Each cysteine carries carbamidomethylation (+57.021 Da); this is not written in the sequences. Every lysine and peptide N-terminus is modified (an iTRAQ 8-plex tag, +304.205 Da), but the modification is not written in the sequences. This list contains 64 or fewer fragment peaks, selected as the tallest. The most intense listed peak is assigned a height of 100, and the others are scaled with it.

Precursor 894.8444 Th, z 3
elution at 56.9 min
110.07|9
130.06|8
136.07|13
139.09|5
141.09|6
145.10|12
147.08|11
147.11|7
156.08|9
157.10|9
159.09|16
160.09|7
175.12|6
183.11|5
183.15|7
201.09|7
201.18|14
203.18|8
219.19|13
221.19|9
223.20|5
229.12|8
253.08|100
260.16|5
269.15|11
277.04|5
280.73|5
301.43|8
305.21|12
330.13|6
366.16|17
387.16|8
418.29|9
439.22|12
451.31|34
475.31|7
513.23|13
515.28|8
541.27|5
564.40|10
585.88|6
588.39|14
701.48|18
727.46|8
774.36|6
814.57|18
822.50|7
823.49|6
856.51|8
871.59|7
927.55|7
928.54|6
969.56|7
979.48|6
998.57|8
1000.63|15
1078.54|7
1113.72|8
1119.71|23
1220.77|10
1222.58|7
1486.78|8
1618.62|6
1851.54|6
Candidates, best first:
* GIILIGEIGGGAEEAAAEYLK (99%)
Modifications: only the fixed ones | Molecular formula: C107[13C]14H200N28[15N]2O37 | Theoretical neutral mass: 2681.5101 Da | Mass error: +0.5 ppm | Matched intensity: 26% | Backbone bonds with an ion: 13 of 20 | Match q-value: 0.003 | Taxon: Penaeus vannamei
Explained peaks:
136.07 immonium Y
330.13 int AEE
451.31 y1
475.31 b2
564.40 y2
588.39 b3
701.48 b4
727.46 y3
814.57 b5
856.51 y4
871.59 b6
927.55 y5
998.57 y6
1000.63 b7
1113.72 b8

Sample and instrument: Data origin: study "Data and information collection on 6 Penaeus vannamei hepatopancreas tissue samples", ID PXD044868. The sample was sourced from Penaeus vannamei. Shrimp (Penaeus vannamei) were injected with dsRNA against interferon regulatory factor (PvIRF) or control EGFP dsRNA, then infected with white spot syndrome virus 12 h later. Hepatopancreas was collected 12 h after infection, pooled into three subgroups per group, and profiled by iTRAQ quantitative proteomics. The sample: material: hepatopancreas; treatment: white spot syndrome virus infection; time: 12 h post infection. The digest was prepared with trypsin. The measurements were made on Q Exactive HF.